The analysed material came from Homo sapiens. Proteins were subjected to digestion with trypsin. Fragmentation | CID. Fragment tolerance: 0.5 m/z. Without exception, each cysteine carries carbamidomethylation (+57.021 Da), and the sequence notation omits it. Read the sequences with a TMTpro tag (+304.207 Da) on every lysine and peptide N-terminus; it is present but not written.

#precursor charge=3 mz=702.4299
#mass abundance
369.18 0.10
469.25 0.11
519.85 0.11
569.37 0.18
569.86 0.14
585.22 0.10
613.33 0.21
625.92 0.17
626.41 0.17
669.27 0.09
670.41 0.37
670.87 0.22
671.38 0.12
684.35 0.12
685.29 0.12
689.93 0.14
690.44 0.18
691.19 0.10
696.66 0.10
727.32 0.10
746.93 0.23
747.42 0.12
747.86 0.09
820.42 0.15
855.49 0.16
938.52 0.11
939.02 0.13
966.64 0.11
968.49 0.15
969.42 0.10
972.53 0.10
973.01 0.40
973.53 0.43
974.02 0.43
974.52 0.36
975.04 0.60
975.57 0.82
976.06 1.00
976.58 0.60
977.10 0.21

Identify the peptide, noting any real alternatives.
KVTTVIQNPMPIR (confident)

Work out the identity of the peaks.
y5 613.33 | y6 727.32 | y7 855.49 | y8 968.49 | y10++ 585.22 | y12++ 685.29 | b1++ 369.18 | b3++ 469.25 | b4++ 519.85 | b5++ 569.37 | b6++ 625.92 | b7++ 690.44 | b8++ 746.93 | p-H2O+++ 696.66 | y8 M+1 969.42